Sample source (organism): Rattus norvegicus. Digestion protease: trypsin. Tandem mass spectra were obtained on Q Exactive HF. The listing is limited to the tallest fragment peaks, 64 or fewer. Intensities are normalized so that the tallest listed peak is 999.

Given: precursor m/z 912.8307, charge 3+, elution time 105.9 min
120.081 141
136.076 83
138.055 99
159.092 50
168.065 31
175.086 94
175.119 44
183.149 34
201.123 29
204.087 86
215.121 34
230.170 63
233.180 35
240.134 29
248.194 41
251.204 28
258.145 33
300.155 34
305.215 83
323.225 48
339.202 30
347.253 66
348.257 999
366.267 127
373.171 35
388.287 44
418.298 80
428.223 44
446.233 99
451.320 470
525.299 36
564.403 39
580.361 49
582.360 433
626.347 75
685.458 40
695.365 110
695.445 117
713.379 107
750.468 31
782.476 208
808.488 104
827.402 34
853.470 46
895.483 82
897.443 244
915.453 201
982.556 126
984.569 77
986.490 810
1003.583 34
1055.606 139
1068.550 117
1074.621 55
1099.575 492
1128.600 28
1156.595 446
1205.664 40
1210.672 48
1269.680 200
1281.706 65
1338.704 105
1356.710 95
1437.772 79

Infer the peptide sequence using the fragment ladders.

The precursor appears at m/z 912.8307 with charge 3+; its neutral mass is 2735.470 Da.

Reading from the C-terminal end, the y series starts at water plus a proton (19.018):
y1 451.320: +432.302 = K(+304.21)
y2 582.360: +131.040 = M
y3 695.445: +113.085 = L/I
y4 782.476: +87.031 = S
y6 982.556: +200.080 = a gap consistent with A + E
y8 1210.672: +228.116 = a gap consistent with D + L/I, or E + V
y9 1281.706: +71.034 = A
Delta mass, final y ion to intact peptide (MH+): 1454.77 = a gap of unknown composition

Take a proton (1.007) as the start and read the b series from the N-terminus:
b2 525.299: +524.292 = a gap consistent with G + Y, after taking off the terminal +304.21
b3 626.347: +101.048 = T
b4 713.379: +87.032 = S
b ion 915.453: +202.074 = a gap consistent with A + M, or D + S
b ion 986.490: +71.037 = A
b ion 1099.575: +113.085 = L/I
b ion 1156.595: +57.020 = G
b ion 1269.680: +113.085 = L/I
b ion 1356.710: +87.030 = S

From b 1356.710, y 1281.706 and the neutral mass: 99.07 = V

So far the sequence reads <524.292>TS<202.074>ALGLSVA<228.116><200.080>SLMK[+304.2071], with masses in place of the unread parts. L is written for L/I.

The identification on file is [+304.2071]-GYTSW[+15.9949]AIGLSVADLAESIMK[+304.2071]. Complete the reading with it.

[+304.2071]-GY accounts for the 524.292 gap (calc. 524.292).
W[+15.9949] accounts for the 202.074 gap (calc. 202.074).
DL accounts for the 228.116 gap (calc. 228.111).
AE accounts for the 200.080 gap (calc. 200.080).
Total: 2735.470 Da calculated, 2735.470 Da from the precursor.

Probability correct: 0.90
Annotated peaks: 986.490 (b6) | 1099.575 (b7) | 451.320 (y1) | 1156.595 (b8) | 582.360 (y2) | 897.443 (b5-18) | 782.476 (y4) | 915.453 (b5) | 1269.680 (b9) | 982.556 (y6) | 695.445 (y3) | 695.365 (b4-18) | 713.379 (b4) | 1338.704 (b10-18) | 1356.710 (b10) | 136.076 (imm Y) | 305.215 (intact tag) | 1437.772 (b11-18) | 626.347 (b3) | 1281.706 (y9) | 159.092 (imm W) | 1210.672 (y8) | 525.299 (b2) | 373.171 (int SVAD) | 300.155 (int ADL) | 258.145 (int GLS) | 201.123 (int LS) | 240.134 (int GLS-18) | 1128.600 (a8)